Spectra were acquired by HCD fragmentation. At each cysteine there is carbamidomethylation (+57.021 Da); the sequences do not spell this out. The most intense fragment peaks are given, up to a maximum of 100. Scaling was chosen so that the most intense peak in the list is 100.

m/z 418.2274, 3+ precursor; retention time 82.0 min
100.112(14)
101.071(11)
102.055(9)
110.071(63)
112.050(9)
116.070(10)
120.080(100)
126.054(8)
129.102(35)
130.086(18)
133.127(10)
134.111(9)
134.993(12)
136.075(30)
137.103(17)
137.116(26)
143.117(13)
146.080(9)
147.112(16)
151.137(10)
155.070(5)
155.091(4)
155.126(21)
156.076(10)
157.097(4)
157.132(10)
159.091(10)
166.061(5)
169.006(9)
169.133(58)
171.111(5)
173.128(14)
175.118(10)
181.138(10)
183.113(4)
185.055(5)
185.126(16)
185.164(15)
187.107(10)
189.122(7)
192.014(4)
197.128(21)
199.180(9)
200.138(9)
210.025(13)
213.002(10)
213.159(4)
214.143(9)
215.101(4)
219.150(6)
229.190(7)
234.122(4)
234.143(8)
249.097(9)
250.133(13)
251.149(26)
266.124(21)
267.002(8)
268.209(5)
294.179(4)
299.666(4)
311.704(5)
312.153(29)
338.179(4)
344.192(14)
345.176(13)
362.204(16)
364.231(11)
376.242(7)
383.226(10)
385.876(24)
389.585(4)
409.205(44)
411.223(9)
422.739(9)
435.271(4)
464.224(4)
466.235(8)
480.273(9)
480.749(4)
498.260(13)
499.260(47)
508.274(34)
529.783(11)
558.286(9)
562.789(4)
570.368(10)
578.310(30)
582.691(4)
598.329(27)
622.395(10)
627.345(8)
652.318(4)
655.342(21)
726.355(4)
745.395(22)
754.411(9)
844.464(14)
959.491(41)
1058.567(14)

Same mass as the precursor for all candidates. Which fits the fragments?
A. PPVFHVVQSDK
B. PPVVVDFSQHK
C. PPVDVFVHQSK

C
Counting the matched b and y ions gives 6 for A, 9 for B and 19 for C.

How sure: firm, 99%
Interpreted peaks:
101.071: immonium Q
110.071: immonium H
120.080: immonium F
129.102: y1-H2O
130.086: y1-NH3
147.112: y1
169.133: int PV-CO
187.107: int VD-CO
197.128: int PV
215.101: int VD
234.143: y2
250.133: y4++
266.124: int HQ
294.179: b3
299.666: y5++
312.153: int PVD
344.192: y3-H2O
345.176: y3-NH3
362.204: y3
385.876: y10+++
409.205: b4
411.223: int PVDV
422.739: y7++
499.260: y4
508.274: b5
529.783: y9++
558.286: int PVDVF
578.310: y10++
598.329: y5
627.345: a6
655.342: b6
745.395: y6
754.411: b7
844.464: y7
959.491: y8
1058.567: y9